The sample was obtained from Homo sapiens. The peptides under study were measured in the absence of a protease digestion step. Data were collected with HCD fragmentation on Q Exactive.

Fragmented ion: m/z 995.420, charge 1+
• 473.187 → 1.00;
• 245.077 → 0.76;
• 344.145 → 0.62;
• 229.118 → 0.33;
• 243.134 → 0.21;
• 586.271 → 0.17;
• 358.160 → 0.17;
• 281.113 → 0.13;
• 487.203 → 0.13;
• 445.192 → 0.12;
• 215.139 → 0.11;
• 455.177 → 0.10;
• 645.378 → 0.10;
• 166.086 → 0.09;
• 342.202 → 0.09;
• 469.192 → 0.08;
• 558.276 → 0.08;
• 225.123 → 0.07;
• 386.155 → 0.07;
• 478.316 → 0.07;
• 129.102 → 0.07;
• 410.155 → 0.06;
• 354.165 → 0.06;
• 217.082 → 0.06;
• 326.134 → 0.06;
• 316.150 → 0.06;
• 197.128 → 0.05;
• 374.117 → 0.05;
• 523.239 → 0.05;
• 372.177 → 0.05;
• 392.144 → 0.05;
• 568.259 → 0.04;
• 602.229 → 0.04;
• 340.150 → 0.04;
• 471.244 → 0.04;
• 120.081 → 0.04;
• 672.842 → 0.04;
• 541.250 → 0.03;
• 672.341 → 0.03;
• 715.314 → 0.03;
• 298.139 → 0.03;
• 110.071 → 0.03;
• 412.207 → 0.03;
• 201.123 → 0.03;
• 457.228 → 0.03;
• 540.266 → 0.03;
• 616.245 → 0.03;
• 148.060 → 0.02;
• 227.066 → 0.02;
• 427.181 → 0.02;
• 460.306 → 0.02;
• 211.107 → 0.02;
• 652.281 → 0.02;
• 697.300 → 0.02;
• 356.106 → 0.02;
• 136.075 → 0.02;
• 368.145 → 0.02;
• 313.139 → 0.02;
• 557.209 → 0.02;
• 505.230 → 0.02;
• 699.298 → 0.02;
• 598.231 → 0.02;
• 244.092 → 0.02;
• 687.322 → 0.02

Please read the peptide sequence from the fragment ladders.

Precursor m/z 995.420, charge 1+, neutral mass 994.413 Da.

y series, read from the C-terminus, starting from water plus a proton (19.018):
y1 166.086: +147.068 = F
y2 281.113: +115.027 = D
y3 410.155: +129.042 = E
y4 523.239: +113.084 = L/I
y5 652.281: +129.042 = E
Whole peptide (MH+) minus the last y ion: 343.14 = an unresolved gap

Series: b; read from: N-terminus; start: a proton (1.007):
b2 245.077: +244.070 = maybe D + E, or M(+15.99) + P; order not shown
b3 344.145: +99.068 = V
b4 473.187: +129.042 = E
b5 586.271: +113.084 = L/I
b6 715.314: +129.043 = E
Beyond the last b ion, up to the whole peptide (MH+, less water): 262.10 = maybe D + F, or M + M; order not shown

Sequence with mass gaps: {244.070}VELEDF. L is written for L/I.

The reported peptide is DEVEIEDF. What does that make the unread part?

The gap of 244.070 is DE, calculated 244.070.
Whole peptide: calculated 994.413 Da, measured 994.413.

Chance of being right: 99%
Annotated peaks: 166.086 is y(1); 281.113 is y(2); 410.155 is y(3); 523.239 is y(4); 652.281 is y(5); 245.077 is b(2); 344.145 is b(3); 473.187 is b(4); 586.271 is b(5); 715.314 is b(6); 392.144 is y(3)-H2O; 505.230 is y(4)-H2O; 455.177 is b(4)-H2O; 568.259 is b(5)-H2O; 697.300 is b(6)-H2O; 217.082 is a(2); 316.150 is a(3); 445.192 is a(4); 558.276 is a(5); 687.322 is a(6); 201.123 is internal-EV-CO; 211.107 is internal-EV-H2O; 215.139 is internal-EI-CO; 225.123 is internal-EI-H2O; 229.118 is internal-EV; 243.134 is internal-EI; 340.150 is internal-EVE-H2O; 342.202 is internal-VEI; 354.165 is internal-EIE-H2O; 358.160 is internal-EVE; 372.177 is internal-EIE; 471.244 is internal-EVEI; 487.203 is internal-EIED; 120.081 is immonium F